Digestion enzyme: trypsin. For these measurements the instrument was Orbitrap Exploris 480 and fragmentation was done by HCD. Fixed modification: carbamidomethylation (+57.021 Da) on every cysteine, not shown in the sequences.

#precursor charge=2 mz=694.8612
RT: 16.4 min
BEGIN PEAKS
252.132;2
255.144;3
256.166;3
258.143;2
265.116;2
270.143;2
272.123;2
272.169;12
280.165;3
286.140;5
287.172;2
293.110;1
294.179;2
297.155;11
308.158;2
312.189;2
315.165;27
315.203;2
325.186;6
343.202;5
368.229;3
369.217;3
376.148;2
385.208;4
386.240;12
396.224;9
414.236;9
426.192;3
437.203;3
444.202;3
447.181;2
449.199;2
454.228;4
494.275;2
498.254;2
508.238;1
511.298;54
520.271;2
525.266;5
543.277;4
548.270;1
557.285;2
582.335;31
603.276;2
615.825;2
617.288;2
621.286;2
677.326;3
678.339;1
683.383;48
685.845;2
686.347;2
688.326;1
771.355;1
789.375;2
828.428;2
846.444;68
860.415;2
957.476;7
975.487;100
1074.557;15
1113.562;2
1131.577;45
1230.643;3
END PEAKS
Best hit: (+42.01)-SKNSSGSVAPKER
Conf.: weak
Also possible: SK(+42.01)NSSGSVAPKER (very weak)
Too few site-determining ions to place the modification firmly.
Fragment ions under the best match: 258.143 (b2) | 315.165 (int. GSVA) | 385.208 (y7-NH3^2) | 511.298 (y4-H2O) | 543.277 (b11^2) | 557.285 (y11-H2O^2) | 582.335 (y5-H2O) | 603.276 (b6) | 685.845 (prec-H2O^2) | 686.347 (prec-NH3^2) | 771.355 (b8-H2O) | 789.375 (b8) | 860.415 (b9) | 957.476 (b10) | 1113.562 (y11-H2O) | 1131.577 (y11)